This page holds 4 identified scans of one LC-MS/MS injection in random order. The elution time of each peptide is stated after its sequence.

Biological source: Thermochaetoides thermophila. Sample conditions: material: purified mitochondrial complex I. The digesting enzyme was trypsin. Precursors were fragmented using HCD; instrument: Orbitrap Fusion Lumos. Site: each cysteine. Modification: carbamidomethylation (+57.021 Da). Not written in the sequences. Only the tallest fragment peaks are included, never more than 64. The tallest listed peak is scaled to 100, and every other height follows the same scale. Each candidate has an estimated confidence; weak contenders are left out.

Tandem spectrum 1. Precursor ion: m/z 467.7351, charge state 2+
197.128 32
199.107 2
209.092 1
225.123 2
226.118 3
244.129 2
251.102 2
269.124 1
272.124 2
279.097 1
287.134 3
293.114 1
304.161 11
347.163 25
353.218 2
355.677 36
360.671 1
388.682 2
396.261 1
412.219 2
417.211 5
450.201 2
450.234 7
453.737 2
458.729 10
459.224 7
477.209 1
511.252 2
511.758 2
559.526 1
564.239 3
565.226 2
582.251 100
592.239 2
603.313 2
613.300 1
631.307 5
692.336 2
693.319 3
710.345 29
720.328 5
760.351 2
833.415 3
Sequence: [Gln->pyro-Glu]-QIKDYER
Est. probability: 99%
Fragment ions:
304.161: y2
582.251: y4
710.345: y5
355.677: y5++
412.219: y6++
225.123: b2
353.218: b3
631.307: b5
760.351: b6
287.134: y2-NH3
450.201: y3-NH3
564.239: y4-H2O
565.226: y4-NH3
692.336: y5-H2O
693.319: y5-NH3
347.163: y5-NH3++
450.234: b4-H2O
613.300: b5-H2O
197.128: a2
603.313: a5
458.729: precursor-H2O++
459.224: precursor-NH3++
244.129: internal-KD
251.102: internal-DY-CO
279.097: internal-DY
293.114: internal-YE
Elution time: 25.6 minutes

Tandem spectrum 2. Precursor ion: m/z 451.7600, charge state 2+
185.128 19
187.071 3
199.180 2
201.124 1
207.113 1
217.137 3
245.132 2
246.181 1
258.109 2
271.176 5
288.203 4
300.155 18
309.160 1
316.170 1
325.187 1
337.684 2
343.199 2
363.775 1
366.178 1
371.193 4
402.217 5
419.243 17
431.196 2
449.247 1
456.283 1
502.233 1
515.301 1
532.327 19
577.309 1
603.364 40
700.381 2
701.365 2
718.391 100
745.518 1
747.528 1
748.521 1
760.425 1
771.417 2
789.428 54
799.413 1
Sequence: LADAIMIR
Est. probability: 99%
Fragment ions:
288.203: y2
419.243: y3
532.327: y4
603.364: y5
718.391: y6
789.428: y7
185.128: b2
300.155: b3
371.193: b4
271.176: y2-NH3
402.217: y3-NH3
515.301: y4-NH3
700.381: y6-H2O
701.365: y6-NH3
771.417: y7-H2O
343.199: a4
187.071: internal-AD
217.137: internal-IM-CO
245.132: internal-IM
258.109: internal-ADA
316.170: internal-AIM
431.196: internal-DAIM
Elution time: 35.7 minutes

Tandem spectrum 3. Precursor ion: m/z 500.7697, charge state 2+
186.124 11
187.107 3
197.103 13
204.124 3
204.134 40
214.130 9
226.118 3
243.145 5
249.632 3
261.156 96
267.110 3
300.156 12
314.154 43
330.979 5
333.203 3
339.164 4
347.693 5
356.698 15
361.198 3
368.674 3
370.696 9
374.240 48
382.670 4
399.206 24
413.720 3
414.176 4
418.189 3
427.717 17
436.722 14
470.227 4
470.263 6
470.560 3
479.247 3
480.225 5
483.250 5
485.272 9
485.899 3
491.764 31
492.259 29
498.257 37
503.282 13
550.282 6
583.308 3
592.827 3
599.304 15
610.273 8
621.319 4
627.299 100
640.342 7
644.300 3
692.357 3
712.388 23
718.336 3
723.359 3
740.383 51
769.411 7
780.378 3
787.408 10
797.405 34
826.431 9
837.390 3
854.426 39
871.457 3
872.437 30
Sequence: GRFHEIGGK
Est. probability: 99%
Fragment ions:
204.134: y2
261.156: y3
374.240: y4
503.282: y5
640.342: y6
787.408: y7
214.130: b2
361.198: b3
498.257: b4
249.632: b4++
627.299: b5
314.154: b5++
740.383: b6
370.696: b6++
797.405: b7
399.206: b7++
854.426: b8
427.717: b8++
186.124: y2-H2O
187.107: y2-NH3
243.145: y3-H2O
485.272: y5-H2O
197.103: b2-NH3
610.273: b5-NH3
723.359: b6-NH3
780.378: b7-NH3
333.203: a3
470.263: a4
599.304: a5
712.388: a6
769.411: a7
826.431: a8
491.764: precursor-H2O++
492.259: precursor-NH3++
267.110: internal-HE
300.156: internal-EIG
414.176: internal-FHE
Elution time: 21.2 minutes

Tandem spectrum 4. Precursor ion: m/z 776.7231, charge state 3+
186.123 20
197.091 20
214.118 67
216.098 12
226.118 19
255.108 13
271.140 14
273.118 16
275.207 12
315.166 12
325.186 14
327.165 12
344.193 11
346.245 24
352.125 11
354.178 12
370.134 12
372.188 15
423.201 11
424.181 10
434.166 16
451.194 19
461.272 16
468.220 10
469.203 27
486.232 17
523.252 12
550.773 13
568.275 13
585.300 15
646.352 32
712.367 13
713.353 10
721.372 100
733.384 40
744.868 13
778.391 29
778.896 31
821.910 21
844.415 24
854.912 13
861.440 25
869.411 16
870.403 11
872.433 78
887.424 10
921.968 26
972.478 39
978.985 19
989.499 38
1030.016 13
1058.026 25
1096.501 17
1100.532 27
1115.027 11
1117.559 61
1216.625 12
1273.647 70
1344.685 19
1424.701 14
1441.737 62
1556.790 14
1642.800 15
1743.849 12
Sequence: VNGTNVTSNPAGVQQQSGQDAKK
Est. probability: 99%
Fragment ions:
275.207: y2
346.245: y3
461.272: y4
646.352: y6
733.384: y7
861.440: y8
989.499: y9
1117.559: y10
1216.625: y11
1273.647: y12
1344.685: y13
1441.737: y14
721.372: y14++
778.391: y15++
1642.800: y16
821.910: y16++
1743.849: y17
872.433: y17++
921.968: y18++
978.985: y19++
1058.026: y21++
214.118: b2
271.140: b3
372.188: b4
486.232: b5
585.300: b6
887.424: b9
315.166: y6-NH3++
844.415: y8-NH3
972.478: y9-NH3
1100.532: y10-NH3
550.773: y10-NH3++
1424.701: y14-NH3
712.367: y14-H2O++
197.091: b2-NH3
354.178: b4-H2O
468.220: b5-H2O
469.203: b5-NH3
568.275: b6-NH3
869.411: b9-H2O
186.123: a2
344.193: a4
216.098: internal-TN
226.118: internal-PAG
255.108: internal-NGT-H2O
273.118: internal-NGT
325.186: internal-PAGV
778.896: y15++ isotope
Elution time: 23.6 minutes